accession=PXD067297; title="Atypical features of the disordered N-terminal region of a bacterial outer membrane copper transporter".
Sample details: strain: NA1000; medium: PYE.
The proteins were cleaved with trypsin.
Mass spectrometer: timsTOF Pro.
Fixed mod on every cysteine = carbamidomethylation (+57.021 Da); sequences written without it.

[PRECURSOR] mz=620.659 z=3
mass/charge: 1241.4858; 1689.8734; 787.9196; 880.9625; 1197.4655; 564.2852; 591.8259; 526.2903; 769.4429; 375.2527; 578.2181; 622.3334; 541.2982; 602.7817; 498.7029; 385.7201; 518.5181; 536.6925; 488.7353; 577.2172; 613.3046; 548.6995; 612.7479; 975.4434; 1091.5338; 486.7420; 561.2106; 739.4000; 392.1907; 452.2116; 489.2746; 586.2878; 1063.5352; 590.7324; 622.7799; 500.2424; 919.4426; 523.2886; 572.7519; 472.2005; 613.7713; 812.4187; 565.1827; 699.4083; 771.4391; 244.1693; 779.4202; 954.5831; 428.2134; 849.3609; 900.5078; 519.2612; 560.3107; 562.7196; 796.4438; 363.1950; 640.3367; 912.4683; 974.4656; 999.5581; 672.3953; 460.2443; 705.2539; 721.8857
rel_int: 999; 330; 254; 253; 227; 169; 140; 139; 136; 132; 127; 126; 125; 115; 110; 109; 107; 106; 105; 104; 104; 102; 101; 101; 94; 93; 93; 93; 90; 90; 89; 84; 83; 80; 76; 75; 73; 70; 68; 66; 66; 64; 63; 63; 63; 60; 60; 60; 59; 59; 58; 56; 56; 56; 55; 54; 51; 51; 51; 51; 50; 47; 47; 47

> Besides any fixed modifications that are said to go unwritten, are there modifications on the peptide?
No, nothing to report.

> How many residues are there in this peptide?
Residues: 18.

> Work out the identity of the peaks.
244.1693 (y2), 460.2443 (y4), 672.3953 (y6), 769.4429 (y7), 739.4000 (y14^2+), 787.9196 (y15^2+), 1689.8734 (y16), 880.9625 (y17^2+), 919.4426 (b9), 1091.5338 (b11), 541.2982 (y5-H2O), 779.4202 (y15-NH3^2+), 452.2116 (b5-H2O), 586.2878 (b12-NH3^2+), 526.2903 (internal PLVDT)

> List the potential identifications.
- VADPSSSKFTAPLVDTPK - 99%

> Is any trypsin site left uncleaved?
1, after K8.